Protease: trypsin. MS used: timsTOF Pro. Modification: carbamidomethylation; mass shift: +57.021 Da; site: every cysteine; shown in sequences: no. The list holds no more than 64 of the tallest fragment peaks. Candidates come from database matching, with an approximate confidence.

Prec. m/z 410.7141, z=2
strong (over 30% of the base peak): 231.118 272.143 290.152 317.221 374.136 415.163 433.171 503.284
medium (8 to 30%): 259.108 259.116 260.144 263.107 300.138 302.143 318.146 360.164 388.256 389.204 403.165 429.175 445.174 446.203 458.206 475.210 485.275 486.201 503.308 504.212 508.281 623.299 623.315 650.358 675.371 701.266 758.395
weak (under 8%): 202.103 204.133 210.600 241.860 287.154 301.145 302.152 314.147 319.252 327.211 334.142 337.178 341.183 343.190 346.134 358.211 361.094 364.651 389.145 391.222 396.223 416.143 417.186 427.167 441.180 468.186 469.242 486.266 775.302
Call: LM[Oxidation]GDALGK (uncertain)
Measured neutral mass: 819.414 Da
Peak assignments: b4 (433.171); b4-18 (415.163); y5 (503.284); y3 (317.221); a3 (290.152); y6-17(2+) (272.143); b5 (504.212); b5-18 (486.201); y4 (388.256); y5-18 (485.275); b3 (318.146); b3-18 (300.138); y2 (204.133)